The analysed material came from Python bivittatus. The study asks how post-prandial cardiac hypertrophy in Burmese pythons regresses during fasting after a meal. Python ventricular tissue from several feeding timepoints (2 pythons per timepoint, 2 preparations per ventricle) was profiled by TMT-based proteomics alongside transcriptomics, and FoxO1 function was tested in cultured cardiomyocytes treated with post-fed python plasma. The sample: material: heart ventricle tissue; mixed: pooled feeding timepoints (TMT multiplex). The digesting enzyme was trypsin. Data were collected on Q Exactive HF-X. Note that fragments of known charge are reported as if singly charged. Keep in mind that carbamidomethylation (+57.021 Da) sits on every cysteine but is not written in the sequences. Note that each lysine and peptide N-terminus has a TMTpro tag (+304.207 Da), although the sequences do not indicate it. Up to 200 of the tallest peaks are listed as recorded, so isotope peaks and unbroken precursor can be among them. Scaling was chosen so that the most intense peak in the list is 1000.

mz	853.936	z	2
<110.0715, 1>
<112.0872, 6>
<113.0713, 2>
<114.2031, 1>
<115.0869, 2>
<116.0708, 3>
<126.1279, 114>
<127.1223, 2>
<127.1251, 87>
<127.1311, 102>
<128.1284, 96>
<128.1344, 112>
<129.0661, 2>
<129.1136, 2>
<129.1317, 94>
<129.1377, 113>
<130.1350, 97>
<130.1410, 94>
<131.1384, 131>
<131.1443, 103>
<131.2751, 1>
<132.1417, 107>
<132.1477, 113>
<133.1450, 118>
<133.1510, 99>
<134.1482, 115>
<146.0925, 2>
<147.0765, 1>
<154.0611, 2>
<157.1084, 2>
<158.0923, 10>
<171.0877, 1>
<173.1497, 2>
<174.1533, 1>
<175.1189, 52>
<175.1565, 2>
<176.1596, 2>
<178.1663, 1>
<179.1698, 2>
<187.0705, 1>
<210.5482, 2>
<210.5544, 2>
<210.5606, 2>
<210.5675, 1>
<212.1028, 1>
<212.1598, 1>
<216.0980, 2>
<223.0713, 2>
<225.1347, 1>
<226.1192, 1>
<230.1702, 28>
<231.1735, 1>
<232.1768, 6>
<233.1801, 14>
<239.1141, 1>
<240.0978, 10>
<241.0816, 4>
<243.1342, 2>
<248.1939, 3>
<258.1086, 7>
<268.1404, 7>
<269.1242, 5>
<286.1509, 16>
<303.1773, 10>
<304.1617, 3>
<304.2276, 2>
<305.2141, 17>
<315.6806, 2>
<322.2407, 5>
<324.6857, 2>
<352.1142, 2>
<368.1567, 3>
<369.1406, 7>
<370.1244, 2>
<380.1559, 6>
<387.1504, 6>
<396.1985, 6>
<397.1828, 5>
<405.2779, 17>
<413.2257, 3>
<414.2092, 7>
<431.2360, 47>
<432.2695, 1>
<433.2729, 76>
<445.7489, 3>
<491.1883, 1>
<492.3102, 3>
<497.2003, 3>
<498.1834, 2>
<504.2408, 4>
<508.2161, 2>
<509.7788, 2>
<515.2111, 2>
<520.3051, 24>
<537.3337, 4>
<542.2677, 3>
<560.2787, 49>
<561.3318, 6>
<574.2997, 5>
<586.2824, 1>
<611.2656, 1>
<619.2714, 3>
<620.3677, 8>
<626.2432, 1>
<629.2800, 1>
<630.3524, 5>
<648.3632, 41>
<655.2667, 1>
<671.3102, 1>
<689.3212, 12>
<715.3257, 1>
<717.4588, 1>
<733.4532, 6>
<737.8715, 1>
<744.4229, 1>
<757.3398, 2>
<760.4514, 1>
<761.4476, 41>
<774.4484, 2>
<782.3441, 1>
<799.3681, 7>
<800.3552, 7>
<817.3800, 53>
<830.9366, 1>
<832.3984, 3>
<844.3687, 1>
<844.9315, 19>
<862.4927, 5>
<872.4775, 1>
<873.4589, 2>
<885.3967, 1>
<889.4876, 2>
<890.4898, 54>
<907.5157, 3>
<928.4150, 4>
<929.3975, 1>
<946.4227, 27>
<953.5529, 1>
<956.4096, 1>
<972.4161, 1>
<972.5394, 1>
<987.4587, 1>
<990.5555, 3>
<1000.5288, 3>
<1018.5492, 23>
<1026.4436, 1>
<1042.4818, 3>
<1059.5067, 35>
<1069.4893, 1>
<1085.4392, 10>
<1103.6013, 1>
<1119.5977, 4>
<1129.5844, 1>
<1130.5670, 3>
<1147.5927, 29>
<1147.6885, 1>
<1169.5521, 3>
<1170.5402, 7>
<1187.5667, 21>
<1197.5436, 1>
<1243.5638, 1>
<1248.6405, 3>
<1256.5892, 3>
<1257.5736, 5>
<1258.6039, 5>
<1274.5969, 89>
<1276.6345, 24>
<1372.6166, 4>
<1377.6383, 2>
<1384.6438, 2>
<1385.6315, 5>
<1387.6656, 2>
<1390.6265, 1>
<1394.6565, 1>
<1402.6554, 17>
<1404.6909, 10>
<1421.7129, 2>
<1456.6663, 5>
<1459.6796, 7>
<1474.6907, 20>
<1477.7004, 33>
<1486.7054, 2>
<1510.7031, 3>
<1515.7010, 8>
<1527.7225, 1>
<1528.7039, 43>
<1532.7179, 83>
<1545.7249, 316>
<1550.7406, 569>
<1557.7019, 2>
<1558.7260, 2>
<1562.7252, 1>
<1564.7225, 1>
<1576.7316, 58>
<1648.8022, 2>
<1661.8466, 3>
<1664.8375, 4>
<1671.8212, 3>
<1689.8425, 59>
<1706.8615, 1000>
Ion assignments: 112.0872 is immonium R-NH3, 126.1279 is tag reporter, 127.1223 is tag reporter, 127.1251 is tag reporter, 127.1311 is tag reporter, 128.1284 is tag reporter, 128.1344 is tag reporter, 129.1136 is immonium R, 129.1317 is tag reporter, 129.1377 is tag reporter, 130.1350 is tag reporter, 130.1410 is tag reporter, 131.1384 is tag reporter, 131.1443 is tag reporter, 132.1417 is tag reporter, 132.1477 is tag reporter, 133.1450 is tag reporter, 133.1510 is tag reporter, 134.1482 is tag reporter, 157.1084 is y1-H2O, 158.0923 is y1-NH3, 175.1189 is y1, 286.1509 is y2-NH3, 303.1773 is y2, 305.2141 is whole tag, 369.1406 is EQE-H2O internal, 387.1504 is EQE internal, 405.2779 is a1, 413.2257 is y3-H2O, 414.2092 is y3-NH3, 431.2360 is y3, 433.2729 is b1, 492.3102 is a2, 515.2111 is QEEQ internal, 520.3051 is b2, 542.2677 is y4-H2O, 560.2787 is y4, 620.3677 is a3, 630.3524 is b3-H2O, 648.3632 is b3, 671.3102 is y5-H2O, 689.3212 is y5, 733.4532 is a4, 744.4229 is b4-NH3, 761.4476 is b4, 799.3681 is y6-H2O, 800.3552 is y6-NH3, 817.3800 is y6, 844.9315 is prec-H2O^2+, 862.4927 is a5, 872.4775 is b5-H2O, 873.4589 is b5-NH3, 890.4898 is b5, 928.4150 is y7-H2O, 929.3975 is y7-NH3, 946.4227 is y7, 990.5555 is a6, 1000.5288 is b6-H2O, 1018.5492 is b6, 1042.4818 is y8-NH3, 1059.5067 is y8, 1119.5977 is a7, 1129.5844 is b7-H2O, 1130.5670 is b7-NH3, 1147.5927 is b7, 1169.5521 is y9-H2O, 1170.5402 is y9-NH3, 1187.5667 is y9, 1248.6405 is a8, 1256.5892 is y10-H2O, 1257.5736 is y10-NH3, 1274.5969 is y10, 1276.6345 is b8, 1387.6656 is b9-NH3, 1404.6909 is b9, 1706.8615 is prec
Likeliest peptide: QSQLEQEEQQR (firm)
Modifications: only the fixed ones
Calculated mass: 1705.8556 Da
Share of listed intensity explained: 70%
Backbone bonds with an ion: 10 of 10
Source protein: Mitochondrial import inner membrane translocase subunit TIM50 (TIMM50, A0A9F2QYU3)
Location: 277-287
Species: Python bivittatus